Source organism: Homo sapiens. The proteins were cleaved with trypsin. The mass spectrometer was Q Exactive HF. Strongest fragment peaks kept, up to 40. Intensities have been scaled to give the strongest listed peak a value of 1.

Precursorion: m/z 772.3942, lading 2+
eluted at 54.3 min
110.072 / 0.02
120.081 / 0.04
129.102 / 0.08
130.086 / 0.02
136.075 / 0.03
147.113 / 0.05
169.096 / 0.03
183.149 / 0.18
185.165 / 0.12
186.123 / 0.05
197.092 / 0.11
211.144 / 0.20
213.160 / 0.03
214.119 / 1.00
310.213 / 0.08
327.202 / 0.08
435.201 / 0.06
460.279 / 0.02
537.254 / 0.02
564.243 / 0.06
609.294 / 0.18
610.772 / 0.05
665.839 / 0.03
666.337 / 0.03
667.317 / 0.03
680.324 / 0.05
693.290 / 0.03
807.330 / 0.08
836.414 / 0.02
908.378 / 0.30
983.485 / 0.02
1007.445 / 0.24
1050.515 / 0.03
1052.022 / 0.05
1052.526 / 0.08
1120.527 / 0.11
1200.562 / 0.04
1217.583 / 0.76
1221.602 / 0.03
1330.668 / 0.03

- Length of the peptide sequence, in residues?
  13 residues long.

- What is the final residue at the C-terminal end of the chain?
  K, lysine.

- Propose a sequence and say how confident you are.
  VNIPLVTNEEC[Carbamidomethyl]QK, probability 99%

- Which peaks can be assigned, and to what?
  129.102 (y_1-H2O+), 130.086 (y_1-NH3+), 147.113 (y_1+), 183.149 (internal IP-CO), 185.165 (internal LV-CO), 186.123 (a_2+), 197.092 (b_2-NH3+), 211.144 (internal IP), 213.160 (internal LV), 214.119 (b_2+), 310.213 (internal PLV), 327.202 (b_3+), 435.201 (y_3+), 564.243 (y_4+), 609.294 (y_10++), 665.839 (y_11++), 666.337 (y_11++ iso1), 693.290 (y_5+), 807.330 (y_6+), 908.378 (y_7+), 1007.445 (y_8+), 1120.527 (y_9+), 1200.562 (y_10-NH3+), 1217.583 (y_10+), 1330.668 (y_11+)

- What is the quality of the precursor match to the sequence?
  The theoretical value, m/z 772.3929, yields a relative error of +1.7 ppm.

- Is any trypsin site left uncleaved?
  There are none.

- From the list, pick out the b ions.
  b2 and b3.

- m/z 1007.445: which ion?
  Assignment for m/z 1007.445: y_8+, i.e. the last 8 residues (VTNEECQK), charge 1+.